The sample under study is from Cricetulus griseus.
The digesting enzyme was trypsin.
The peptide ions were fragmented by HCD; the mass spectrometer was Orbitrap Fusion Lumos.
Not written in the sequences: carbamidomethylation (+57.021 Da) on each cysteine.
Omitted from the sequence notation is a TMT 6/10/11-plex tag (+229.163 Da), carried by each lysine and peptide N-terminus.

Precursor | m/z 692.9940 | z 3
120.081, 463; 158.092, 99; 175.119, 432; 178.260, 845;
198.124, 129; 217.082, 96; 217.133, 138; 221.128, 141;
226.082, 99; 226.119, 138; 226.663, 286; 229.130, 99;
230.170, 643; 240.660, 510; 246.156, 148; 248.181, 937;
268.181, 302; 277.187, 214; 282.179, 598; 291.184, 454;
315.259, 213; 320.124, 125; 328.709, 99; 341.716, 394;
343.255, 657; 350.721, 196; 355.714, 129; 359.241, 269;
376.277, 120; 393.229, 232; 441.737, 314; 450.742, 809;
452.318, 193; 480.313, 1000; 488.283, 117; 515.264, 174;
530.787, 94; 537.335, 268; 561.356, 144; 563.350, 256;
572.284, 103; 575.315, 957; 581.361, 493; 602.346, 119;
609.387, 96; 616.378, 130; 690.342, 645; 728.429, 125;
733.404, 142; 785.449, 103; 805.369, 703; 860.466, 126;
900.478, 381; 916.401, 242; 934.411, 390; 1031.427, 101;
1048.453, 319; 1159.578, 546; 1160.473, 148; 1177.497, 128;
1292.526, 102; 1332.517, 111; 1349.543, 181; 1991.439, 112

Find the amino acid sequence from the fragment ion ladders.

Precursor m/z 692.9940, charge 3+, neutral mass 2075.960 Da.

y series | from C-terminus | start H2O + H+ (19.018):
y1 175.119: +156.101 = R
y2 246.156: +71.037 = A
y3 359.241: +113.085 = L/I
y4 488.283: +129.042 = E
y5 575.315: +87.032 = S
y6 690.342: +115.027 = D
y7 805.369: +115.027 = D
y8 934.411: +129.042 = E
y9 1048.453: +114.042 = N
y10 1177.497: +129.044 = E
y11 1292.526: +115.029 = D
y12 1349.543: +57.017 = G
Between the last y ion and the whole peptide (MH+): 727.42 = residues left unassigned

b series, read from the N-terminus, beginning at a proton (1.007):
b1 343.255: +342.248 = L/I with the terminal +229.16
b2 480.313: +137.058 = H
b3 581.361: +101.048 = T
b4 728.429: +147.068 = F
b5 785.449: +57.020 = G
b6 900.478: +115.029 = D

Match: LHTFGDENEDDSELAR, calculated mass 2075.960 Da. The mass differences alone cannot distinguish L from I.

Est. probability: 99%
Ion assignments: 120.081 is Imm-F | 158.092 is y1-NH3 | 175.119 is y1 | 217.082 is internal SE | 229.130 is y2-NH3 | 230.170 is whole tag | 240.660 is b2(2+) | 246.156 is y2 | 282.179 is b3-H2O(2+) | 291.184 is b3(2+) | 315.259 is a1 | 320.124 is internal FGD | 343.255 is b1 | 355.714 is b4-H2O(2+) | 359.241 is y3 | 393.229 is b5(2+) | 441.737 is b6-H2O(2+) | 450.742 is b6(2+) | 452.318 is a2 | 480.313 is b2 | 488.283 is y4 | 515.264 is b7(2+) | 563.350 is b3-H2O | 572.284 is b8(2+) | 575.315 is y5 | 581.361 is b3 | 690.342 is y6 | 728.429 is b4 | 785.449 is b5 | 805.369 is y7 | 900.478 is b6 | 934.411 is y8 | 1031.427 is y9-NH3 | 1048.453 is y9 | 1160.473 is y10-NH3 | 1177.497 is y10 | 1292.526 is y11 | 1332.517 is y12-NH3 | 1349.543 is y12